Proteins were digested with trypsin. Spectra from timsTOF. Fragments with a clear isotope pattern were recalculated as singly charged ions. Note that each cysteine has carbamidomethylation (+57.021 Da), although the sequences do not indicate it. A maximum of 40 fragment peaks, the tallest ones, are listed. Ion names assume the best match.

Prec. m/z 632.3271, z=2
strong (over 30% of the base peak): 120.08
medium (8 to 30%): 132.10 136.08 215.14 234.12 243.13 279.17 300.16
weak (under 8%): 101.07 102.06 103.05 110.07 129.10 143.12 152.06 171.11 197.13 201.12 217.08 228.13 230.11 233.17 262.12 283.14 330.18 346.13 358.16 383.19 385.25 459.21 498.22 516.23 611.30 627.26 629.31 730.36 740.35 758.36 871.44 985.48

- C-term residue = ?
  L/I, that is, leucine or isoleucine.

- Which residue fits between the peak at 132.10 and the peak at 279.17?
  The spacing comes out at 147.07. That corresponds to phenylalanine (F), residue mass 147.07.

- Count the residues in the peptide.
  A total of 11 residues.

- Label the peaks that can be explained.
  132.10 is y1 +L; 279.17 is y2 +F; 243.13 is b2 +LE; 300.16 is b3 +G; 629.31 is b6 +LTD; 758.36 is b7 +E; 871.44 is b8 +I; 985.48 is b9 +N; 611.30 is b6-H2O; 740.35 is b7-H2O; 215.14 is a2; 730.36 is a7; 143.12 is int(GL-CO); 171.11 is int(GL); 228.13 is int(IN); 234.12 is int(NF-CO); 262.12 is int(NF); 346.13 is int(TDE); 358.16 is int(DEI); 459.21 is int(LTDE); 102.06 is Imm-E; 120.08 is Imm-F

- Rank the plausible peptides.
  LEGLTDEINFL
Estimated confidence: secure

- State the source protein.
  Keratin, type II cytoskeletal 8 (Krt8, P11679), residues 220 to 230.

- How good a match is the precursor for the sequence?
  The expected m/z is 632.3270, making the error +0.2 ppm.

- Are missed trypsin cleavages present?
  No.

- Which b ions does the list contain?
  b2, b3, b6, b7, b8 and b9.